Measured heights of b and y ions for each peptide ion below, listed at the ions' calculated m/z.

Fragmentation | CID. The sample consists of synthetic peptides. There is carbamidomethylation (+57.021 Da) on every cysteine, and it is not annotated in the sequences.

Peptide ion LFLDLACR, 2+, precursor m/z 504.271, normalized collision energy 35
    [175.119,2] <y1>
    [261.160,40] <b2>
    [317.652,1] <y5^2>
    [335.150,9] <y2>
    [374.195,16] <y6^2>
    [374.244,16] <b3>
    [406.187,25] <y3>
    [447.729,3] <y7^2>
    [489.271,11] <b4>
    [519.271,14] <y4>
    [602.355,12] <b5>
    [634.298,42] <y5>
    [673.392,5] <b6>
    [747.382,100] <y6>
    [833.423,3] <b7>
    [894.450,5] <y7>

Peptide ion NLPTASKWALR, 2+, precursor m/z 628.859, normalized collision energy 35
    [175.119,1] <y1>
    [228.134,2] <b2>
    [288.203,1] <y2>
    [325.187,1] <b3>
    [337.211,1] <y5^2>
    [359.240,1] <y3>
    [380.727,1] <y6^2>
    [416.245,1] <y7^2>
    [426.235,1] <b4>
    [449.743,1] <b8^2>
    [466.769,1] <y8^2>
    [485.261,2] <b9^2>
    [497.272,2] <b5>
    [515.296,100] <y9^2>
    [545.319,5] <y4>
    [571.838,4] <y10^2>
    [584.304,1] <b6>
    [673.414,1] <y5>
    [712.399,1] <b7>
    [760.446,4] <y6>
    [831.484,3] <y7>
    [898.478,1] <b8>
    [932.531,2] <y8>
    [969.515,1] <b9>
    [1029.584,27] <y9>
    [1082.599,1] <b10>
    [1142.668,1] <y10>

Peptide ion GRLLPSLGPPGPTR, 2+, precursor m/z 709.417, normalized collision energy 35
    [214.130,5] <b2>
    [276.167,5] <y2>
    [327.214,5] <b3>
    [341.188,6] <y7^2>
    [369.237,1] <b7^2>
    [373.219,5] <y3>
    [430.241,3] <y4>
    [440.298,23] <b4>
    [441.246,6] <y9^2>
    [446.274,7] <b9^2>
    [489.772,10] <y10^2>
    [494.801,6] <b10^2>
    [523.311,2] <b11^2>
    [527.294,5] <y5>
    [537.351,3] <b5>
    [546.314,5] <y11^2>
    [602.856,1] <y12^2>
    [624.346,42] <y6>
    [624.383,42] <b6>
    [680.907,8] <y13^2>
    [681.368,35] <y7>
    [737.467,15] <b7>
    [794.452,35] <y8>
    [794.488,35] <b8>
    [881.484,10] <y9>
    [891.541,7] <b9>
    [978.537,100] <y10>
    [988.594,3] <b10>
    [1045.615,14] <b11>
    [1091.621,24] <y11>
    [1142.668,9] <b12>
    [1204.705,26] <y12>
    [1243.716,8] <b13>
    [1360.806,1] <y13>

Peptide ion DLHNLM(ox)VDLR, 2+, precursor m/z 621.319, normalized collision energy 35
    [175.119,1] <y1>
    [229.118,2] <b2>
    [288.203,95] <y2>
    [297.156,1] <b5^2>
    [325.171,1] <y5^2>
    [366.177,17] <b3>
    [370.673,1] <b6^2>
    [403.230,6] <y3>
    [420.208,1] <b7^2>
    [477.721,1] <b8^2>
    [480.220,12] <b4>
    [502.298,6] <y4>
    [507.263,100] <y8^2>
    [534.263,1] <b9^2>
    [563.805,38] <y9^2>
    [593.304,23] <b5>
    [649.334,15] <y5>
    [740.340,7] <b6>
    [762.418,19] <y6>
    [839.408,11] <b7>
    [876.461,47] <y7>
    [954.435,77] <b8>
    [1013.520,4] <y8>
    [1067.519,4] <b9>
    [1126.604,1] <y9>

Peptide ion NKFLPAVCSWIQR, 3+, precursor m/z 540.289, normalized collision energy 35
    [175.119,14] <y1>
    [208.634,1] <y3^2>
    [243.145,6] <b2>
    [252.152,1] <b4^2>
    [301.674,5] <y4^2>
    [303.178,32] <y2>
    [336.197,6] <b6^2>
    [345.190,12] <y5^2>
    [385.732,61] <b7^2>
    [390.214,3] <b3>
    [416.262,63] <y3>
    [425.205,73] <y6^2>
    [465.747,83] <b8^2>
    [474.740,24] <y7^2>
    [509.263,31] <b9^2>
    [510.258,8] <y8^2>
    [558.785,91] <y9^2>
    [600.350,1] <b5>
    [602.303,77] <b10^2>
    [602.341,77] <y4>
    [615.327,7] <y10^2>
    [658.845,61] <b11^2>
    [671.388,52] <b6>
    [688.861,12] <y11^2>
    [689.373,74] <y5>
    [722.874,100] <b12^2>
    [752.908,6] <y12^2>
    [770.456,41] <b7>
    [849.404,46] <y6>
    [930.487,8] <b8>
    [948.472,3] <y7>
    [1017.519,3] <b9>
    [1019.509,1] <y8>
    [1203.598,1] <b10>

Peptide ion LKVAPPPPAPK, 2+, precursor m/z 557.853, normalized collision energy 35
    [242.186,19] <b2>
    [244.166,4] <y2>
    [255.158,1] <y5^2>
    [255.176,1] <b5^2>
    [315.203,1] <y3>
    [341.255,12] <b3>
    [352.211,2] <y7^2>
    [352.229,2] <b7^2>
    [387.729,1] <y8^2>
    [412.255,42] <y4>
    [412.292,42] <b4>
    [436.274,1] <b9^2>
    [437.263,1] <y9^2>
    [484.800,1] <b10^2>
    [501.311,6] <y10^2>
    [509.308,5] <y5>
    [509.345,5] <b5>
    [606.361,5] <y6>
    [606.397,5] <b6>
    [703.414,100] <y7>
    [703.450,100] <b7>
    [774.451,43] <y8>
    [800.503,1] <b8>
    [871.540,7] <b9>
    [873.519,57] <y9>
    [968.593,1] <b10>
    [1001.614,1] <y10>

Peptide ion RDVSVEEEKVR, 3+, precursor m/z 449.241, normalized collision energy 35
    [175.119,22] <y1>
    [186.106,1] <b3^2>
    [201.645,11] <y3^2>
    [266.166,17] <y4^2>
    [272.135,7] <b2>
    [274.187,43] <y2>
    [279.156,1] <b5^2>
    [330.687,15] <y5^2>
    [343.677,3] <b6^2>
    [371.204,11] <b3>
    [395.209,17] <y6^2>
    [402.282,48] <y3>
    [408.198,1] <b7^2>
    [444.743,1] <y7^2>
    [458.236,52] <b4>
    [488.259,3] <y8^2>
    [531.325,61] <y4>
    [536.767,1] <b9^2>
    [537.793,10] <y9^2>
    [557.304,100] <b5>
    [586.301,15] <b10^2>
    [595.307,9] <y10^2>
    [660.367,67] <y5>
    [686.347,68] <b6>
    [789.410,32] <y6>
    [815.389,36] <b7>
    [888.479,2] <y7>
    [944.432,16] <b8>
    [975.511,1] <y8>
    [1072.527,2] <b9>
    [1074.579,1] <y9>
    [1189.606,1] <y10>

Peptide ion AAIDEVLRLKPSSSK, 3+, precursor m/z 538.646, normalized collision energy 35
    [161.092,1] <y3^2>
    [234.145,1] <y2>
    [253.134,1] <y5^2>
    [256.166,3] <b3>
    [317.182,1] <y6^2>
    [321.177,1] <y3>
    [371.193,4] <b4>
    [373.724,1] <y7^2>
    [408.209,2] <y4>
    [434.748,3] <b8^2>
    [451.775,6] <y8^2>
    [491.290,65] <b9^2>
    [500.235,4] <b5>
    [505.262,28] <y5>
    [508.317,6] <y9^2>
    [555.338,1] <b10^2>
    [557.851,9] <y10^2>
    [599.304,3] <b6>
    [603.864,4] <b11^2>
    [622.372,23] <y11^2>
    [633.357,3] <y6>
    [647.380,2] <b12^2>
    [679.886,69] <y12^2>
    [690.896,2] <b13^2>
    [712.388,3] <b7>
    [734.412,5] <b14^2>
    [736.428,100] <y13^2>
    [746.441,2] <y7>
    [771.946,27] <y14^2>
    [868.489,3] <b8>
    [902.542,1] <y8>
    [981.573,5] <b9>
    [1015.626,1] <y9>
    [1109.668,1] <b10>
    [1380.785,1] <b13>

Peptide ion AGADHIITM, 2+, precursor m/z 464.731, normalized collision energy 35
    [150.058,19] <y1>
    [200.103,1] <b3>
    [251.106,66] <y2>
    [283.140,1] <b6^2>
    [315.130,1] <b4>
    [339.682,1] <b7^2>
    [364.190,3] <y3>
    [365.184,1] <y6^2>
    [390.206,14] <b8^2>
    [400.702,2] <y7^2>
    [429.213,1] <y8^2>
    [452.189,1] <b5>
    [477.274,1] <y4>
    [565.273,7] <b6>
    [614.333,1] <y5>
    [678.357,100] <b7>
    [729.360,1] <y6>
    [779.405,58] <b8>
    [800.397,2] <y7>
    [857.419,1] <y8>

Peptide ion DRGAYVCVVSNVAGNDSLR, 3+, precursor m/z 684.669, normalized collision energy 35
    [200.601,1] <b4^2>
    [272.135,1] <b2>
    [288.203,1] <y2>
    [329.157,1] <b3>
    [331.666,1] <b6^2>
    [375.235,2] <y3>
    [400.194,1] <b4>
    [411.682,2] <b7^2>
    [461.216,5] <b8^2>
    [473.241,1] <y9^2>
    [490.262,4] <y4>
    [510.750,6] <b9^2>
    [516.757,2] <y10^2>
    [554.266,4] <b10^2>
    [563.257,1] <b5>
    [566.291,4] <y11^2>
    [604.305,4] <y5>
    [611.288,13] <b11^2>
    [615.826,3] <y12^2>
    [661.326,100] <y6>
    [662.326,23] <b6>
    [696.340,10] <b13^2>
    [724.851,5] <b14^2>
    [732.363,40] <y7>
    [745.375,1] <y14^2>
    [822.356,4] <b7>
    [826.907,1] <y15^2>
    [831.432,5] <y8>
    [839.386,5] <b16^2>
    [862.425,1] <y16^2>
    [882.902,9] <b17^2>
    [890.936,1] <y17^2>
    [921.425,6] <b8>
    [939.444,14] <b18^2>
    [945.475,3] <y9>
    [968.987,2] <y18^2>
    [1020.493,3] <b9>
    [1032.507,4] <y10>
    [1107.525,1] <b10>
    [1131.575,1] <y11>
    [1221.568,1] <b11>
    [1230.644,1] <y12>
    [1320.636,1] <b12>
    [1391.674,1] <b13>
    [1448.695,1] <b14>